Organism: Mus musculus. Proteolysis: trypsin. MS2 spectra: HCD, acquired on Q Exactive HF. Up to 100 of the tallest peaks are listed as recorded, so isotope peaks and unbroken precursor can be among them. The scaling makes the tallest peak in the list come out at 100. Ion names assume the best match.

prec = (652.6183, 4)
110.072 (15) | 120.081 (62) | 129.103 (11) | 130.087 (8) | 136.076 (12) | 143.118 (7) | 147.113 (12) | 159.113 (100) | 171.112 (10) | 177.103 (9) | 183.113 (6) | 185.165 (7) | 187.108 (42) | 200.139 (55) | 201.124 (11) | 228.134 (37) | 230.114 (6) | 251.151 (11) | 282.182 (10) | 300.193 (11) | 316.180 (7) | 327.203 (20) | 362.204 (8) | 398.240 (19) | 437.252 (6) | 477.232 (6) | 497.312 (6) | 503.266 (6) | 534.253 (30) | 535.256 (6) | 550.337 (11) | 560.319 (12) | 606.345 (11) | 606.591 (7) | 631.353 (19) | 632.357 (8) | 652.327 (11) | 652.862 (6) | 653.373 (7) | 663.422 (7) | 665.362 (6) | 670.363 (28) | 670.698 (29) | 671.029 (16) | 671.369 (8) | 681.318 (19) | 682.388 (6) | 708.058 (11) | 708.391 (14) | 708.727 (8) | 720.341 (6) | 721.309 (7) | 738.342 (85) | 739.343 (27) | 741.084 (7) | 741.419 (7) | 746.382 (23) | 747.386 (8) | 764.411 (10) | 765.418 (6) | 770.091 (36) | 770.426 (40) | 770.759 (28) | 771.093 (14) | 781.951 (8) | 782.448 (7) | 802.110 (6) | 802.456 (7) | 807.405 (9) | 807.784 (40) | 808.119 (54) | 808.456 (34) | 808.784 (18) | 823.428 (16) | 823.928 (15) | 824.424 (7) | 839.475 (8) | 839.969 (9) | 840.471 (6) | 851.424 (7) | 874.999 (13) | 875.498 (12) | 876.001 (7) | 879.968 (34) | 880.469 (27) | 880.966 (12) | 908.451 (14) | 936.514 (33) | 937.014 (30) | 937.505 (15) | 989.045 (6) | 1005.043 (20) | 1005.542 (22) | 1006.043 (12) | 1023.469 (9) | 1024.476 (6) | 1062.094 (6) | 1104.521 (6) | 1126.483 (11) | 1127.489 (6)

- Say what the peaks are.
  imm(H)	110.072
y1-H2O	129.103
y1-NH3	130.087
y1	147.113
a2	159.113
b2	187.108
y2-H2O	200.139
y2-NH3	201.124
internal-IH	251.151
b3-H2O	282.182
b3	300.193
y6²⁺	316.180
internal-SVIH	437.252
y5	560.319
y6	631.353
y6 M+1	632.357
y19³⁺	670.363
y19³⁺ M+1	670.698
y19³⁺ M+2	671.029
y19³⁺ M+3	671.369
y20³⁺	708.058
y20³⁺ M+1	708.391
y20³⁺ M+2	708.727
y21³⁺	741.084
y21³⁺ M+1	741.419
y7	746.382
y7 M+1	747.386
y22³⁺	770.091
y22³⁺ M+1	770.426
y22³⁺ M+2	770.759
y22³⁺ M+3	771.093
y23³⁺	807.784
y23³⁺ M+1	808.119
y23³⁺ M+2	808.456
y23³⁺ M+3	808.784
y16²⁺	823.428
y16²⁺ M+1	823.928
y16²⁺ M+2	824.424
b16²⁺	839.475
b16²⁺ M+1	839.969
b16²⁺ M+2	840.471
b17²⁺	874.999
b17²⁺ M+1	875.498
b17²⁺ M+2	876.001
y17²⁺	879.968
y17²⁺ M+1	880.469
y17²⁺ M+2	880.966
y18²⁺	936.514
y18²⁺ M+1	937.014
b19²⁺	989.045
y19²⁺	1005.043
y19²⁺ M+1	1005.542
y19²⁺ M+2	1006.043

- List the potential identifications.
  SVISVIHLITAARNMAALDAADRAK (near certain, 99%)
Looks chimeric with: NIVAVGAGFCDGLGFGDNTK/3 at m/z 652.32, with b2 228.134, b3 327.203, y3 362.204, b4 398.240, y4 477.232, b5 497.312, y5 534.253, y6 681.318, b8 682.388, y7 738.342, y8 851.424, y9 908.451, b12 1104.521, y11 1126.483